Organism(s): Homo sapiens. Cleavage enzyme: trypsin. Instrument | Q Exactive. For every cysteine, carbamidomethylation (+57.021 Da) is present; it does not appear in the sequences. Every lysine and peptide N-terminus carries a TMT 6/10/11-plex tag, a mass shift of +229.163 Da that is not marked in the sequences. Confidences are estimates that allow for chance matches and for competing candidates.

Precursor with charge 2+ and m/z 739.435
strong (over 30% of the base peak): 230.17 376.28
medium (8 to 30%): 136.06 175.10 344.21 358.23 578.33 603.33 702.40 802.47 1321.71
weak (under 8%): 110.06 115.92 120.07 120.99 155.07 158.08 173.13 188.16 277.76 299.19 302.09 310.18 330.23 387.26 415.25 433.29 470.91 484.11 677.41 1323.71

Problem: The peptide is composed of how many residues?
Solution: 10 residues.

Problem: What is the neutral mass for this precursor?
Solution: 1476.855 Da, found by subtracting 1.00728 from the m/z and multiplying the difference by 2.

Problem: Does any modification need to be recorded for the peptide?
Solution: Nope.

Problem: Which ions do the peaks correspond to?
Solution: 376.28 [y1 +K]; 578.33 [y3 +SD]; 677.41 [y4 +V]; 344.21 [b1 +N]; 415.25 [b2 +A]; 603.33 [b4 +ST]; 702.40 [b5 +V]; 387.26 [a2]; 230.17 [intact tag]

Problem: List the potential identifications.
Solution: NASTVVVSDK [confident]

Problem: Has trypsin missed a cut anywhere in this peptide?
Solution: No missed sites.

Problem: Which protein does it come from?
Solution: Serine/threonine-protein phosphatase 1 regulatory subunit 10 (PPP1R10, Q96QC0), residues 226 to 235.